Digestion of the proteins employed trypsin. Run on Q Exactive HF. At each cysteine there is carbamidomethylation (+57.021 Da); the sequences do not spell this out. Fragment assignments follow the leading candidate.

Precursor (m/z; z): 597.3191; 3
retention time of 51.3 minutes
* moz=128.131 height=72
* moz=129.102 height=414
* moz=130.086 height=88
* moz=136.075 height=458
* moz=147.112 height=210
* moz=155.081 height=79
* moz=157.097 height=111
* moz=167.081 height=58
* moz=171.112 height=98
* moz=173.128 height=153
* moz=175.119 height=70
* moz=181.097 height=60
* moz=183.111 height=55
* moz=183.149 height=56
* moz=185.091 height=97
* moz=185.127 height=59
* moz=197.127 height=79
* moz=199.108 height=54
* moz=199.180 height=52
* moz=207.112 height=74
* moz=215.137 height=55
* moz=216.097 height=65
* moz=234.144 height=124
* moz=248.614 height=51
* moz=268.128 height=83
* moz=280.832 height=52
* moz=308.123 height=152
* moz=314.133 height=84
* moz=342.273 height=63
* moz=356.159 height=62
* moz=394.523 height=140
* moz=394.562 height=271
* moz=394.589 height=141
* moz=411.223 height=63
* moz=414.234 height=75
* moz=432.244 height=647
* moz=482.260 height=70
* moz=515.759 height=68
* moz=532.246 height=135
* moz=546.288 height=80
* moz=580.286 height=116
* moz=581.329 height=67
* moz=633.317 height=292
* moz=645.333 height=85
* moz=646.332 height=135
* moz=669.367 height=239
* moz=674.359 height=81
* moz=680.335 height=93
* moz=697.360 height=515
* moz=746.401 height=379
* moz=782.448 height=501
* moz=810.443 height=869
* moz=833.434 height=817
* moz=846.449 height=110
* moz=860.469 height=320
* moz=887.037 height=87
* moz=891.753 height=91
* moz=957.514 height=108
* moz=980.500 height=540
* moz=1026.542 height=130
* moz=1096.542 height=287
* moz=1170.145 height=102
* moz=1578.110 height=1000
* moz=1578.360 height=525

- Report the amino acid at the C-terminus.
  That is lysine (K).

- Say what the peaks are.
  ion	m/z
y1 +K	147.112
y2 +S	234.144
y4 +PT	432.244
y5 +N	546.288
y6 +S	633.317
y7 +L	746.401
y8 +S	833.434
y9 +F	980.500
b6	697.360
b7 +I	810.443
b8 +F	957.514
y1-H2O	129.102
y1-NH3	130.086
y4-H2O	414.234
b6-NH3	680.335
b9-H2O	1026.542
a6	669.367
a7	782.448
internal PT-CO	171.112
internal PT-H2O	181.097
internal PT	199.108

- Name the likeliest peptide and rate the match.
  * NSERPIIFSLSNPTSK | confident

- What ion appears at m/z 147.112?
  The peak at m/z 147.112 comes from y1, that is, the last residue (K), charge 1+.